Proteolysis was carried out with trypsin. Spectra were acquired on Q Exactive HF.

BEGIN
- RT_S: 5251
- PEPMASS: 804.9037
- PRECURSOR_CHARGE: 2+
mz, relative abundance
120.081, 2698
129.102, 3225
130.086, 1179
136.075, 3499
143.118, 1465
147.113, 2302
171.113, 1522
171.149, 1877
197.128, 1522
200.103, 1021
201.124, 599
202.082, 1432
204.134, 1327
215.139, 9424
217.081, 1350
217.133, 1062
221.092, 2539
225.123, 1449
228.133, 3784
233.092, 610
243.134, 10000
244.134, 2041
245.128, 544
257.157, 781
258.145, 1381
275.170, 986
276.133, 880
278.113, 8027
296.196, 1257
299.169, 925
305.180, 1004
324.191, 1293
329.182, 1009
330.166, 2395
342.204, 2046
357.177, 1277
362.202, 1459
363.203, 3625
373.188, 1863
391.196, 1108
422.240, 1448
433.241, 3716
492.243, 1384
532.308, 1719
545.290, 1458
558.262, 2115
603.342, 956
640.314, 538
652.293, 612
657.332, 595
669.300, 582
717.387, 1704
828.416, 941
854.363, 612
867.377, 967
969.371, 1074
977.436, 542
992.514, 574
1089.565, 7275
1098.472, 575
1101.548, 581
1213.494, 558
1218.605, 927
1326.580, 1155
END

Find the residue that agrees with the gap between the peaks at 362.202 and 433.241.
Measured gap 71.039 versus residue mass 71.037: a match to alanine (A).

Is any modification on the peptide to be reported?
No reportable modification.

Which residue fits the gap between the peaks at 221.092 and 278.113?
Here the gap is 57.021, a match for glycine (G) with its residue mass of 57.021.

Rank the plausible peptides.
YGGLEPFQNAVAGTGK
Est. probability: 99%

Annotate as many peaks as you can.
147.113 y1+, 204.134 y2+, 305.180 y3+, 362.202 y4+, 433.241 y5+, 532.308 y6+, 603.342 y7+, 717.387 y8+, 992.514 y10+, 1089.565 y11+, 545.290 y11++, 1218.605 y12+, 221.092 b2+, 278.113 b3+, 391.196 b4+, 129.102 y1-H2O+, 130.086 y1-NH3+, 828.416 y9-NH3+, 373.188 b4-H2O+, 363.203 a4+, 228.133 internal-GGL, 299.169 internal-AVAG, 329.182 internal-VAGT, 357.177 internal-GGLE, 558.262 internal-PFQNA, 657.332 internal-PFQNAV, 120.081 imm F, 136.075 imm Y

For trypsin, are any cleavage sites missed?
It has none.

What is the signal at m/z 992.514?
The identity of the m/z 992.514 peak is y10+: the last 10 residues (FQNAVAGTGK), charge 1+.

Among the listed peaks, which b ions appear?
b2, b3 and b4.